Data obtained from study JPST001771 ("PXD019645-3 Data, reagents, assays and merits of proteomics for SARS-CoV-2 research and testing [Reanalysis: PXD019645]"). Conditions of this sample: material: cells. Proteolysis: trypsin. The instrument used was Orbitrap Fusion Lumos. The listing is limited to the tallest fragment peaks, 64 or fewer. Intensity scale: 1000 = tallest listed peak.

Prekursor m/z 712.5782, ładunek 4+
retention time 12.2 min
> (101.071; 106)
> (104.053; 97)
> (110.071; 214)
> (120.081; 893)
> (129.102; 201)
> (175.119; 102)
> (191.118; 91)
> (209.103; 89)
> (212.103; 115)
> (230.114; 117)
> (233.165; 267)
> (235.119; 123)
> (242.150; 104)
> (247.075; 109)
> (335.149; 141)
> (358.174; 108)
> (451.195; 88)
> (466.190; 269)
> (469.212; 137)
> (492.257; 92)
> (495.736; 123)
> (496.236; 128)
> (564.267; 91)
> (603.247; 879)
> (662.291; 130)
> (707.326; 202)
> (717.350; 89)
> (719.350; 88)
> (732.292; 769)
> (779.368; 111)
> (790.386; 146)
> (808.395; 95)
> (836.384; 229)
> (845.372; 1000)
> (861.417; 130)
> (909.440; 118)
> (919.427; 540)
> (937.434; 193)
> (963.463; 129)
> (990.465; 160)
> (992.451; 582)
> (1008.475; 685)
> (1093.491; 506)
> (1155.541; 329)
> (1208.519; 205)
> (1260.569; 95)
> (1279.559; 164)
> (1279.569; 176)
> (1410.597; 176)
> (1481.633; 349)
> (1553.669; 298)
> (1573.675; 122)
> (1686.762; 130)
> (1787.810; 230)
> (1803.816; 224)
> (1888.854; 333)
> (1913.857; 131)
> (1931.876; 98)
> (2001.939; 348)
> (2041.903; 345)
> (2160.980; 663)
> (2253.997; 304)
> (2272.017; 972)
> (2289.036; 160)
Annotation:
y1 +R: 175.119
y11^2+: 707.326
y12 +C[+57.0215]: 1573.675
y13 +L: 1686.762
y14 +T: 1787.810
y15 +T: 1888.854
y16 +L: 2001.939
b2 +MD: 247.075
b20: 2272.017
b20-H2O: 2253.997
int. SVNG: 358.174
Imm-Q: 101.071
Imm-M: 104.053
Imm-H: 110.071
Imm-F: 120.081
Shortlist:
- MDESVNGILTTLC[+57.0215]NHSFHSQC[+57.0215]LQR (0.90)
Modified residues: carbamidomethylation on C13 and carbamidomethylation on C21 | Monoisotopic mass: 2846.2898 Da | Share of listed intensity explained: 26% | Observed mass: 2846.284 Da | Order not shown by the fragments: M1-D2, E3-I8, N14-Q20, C21-Q23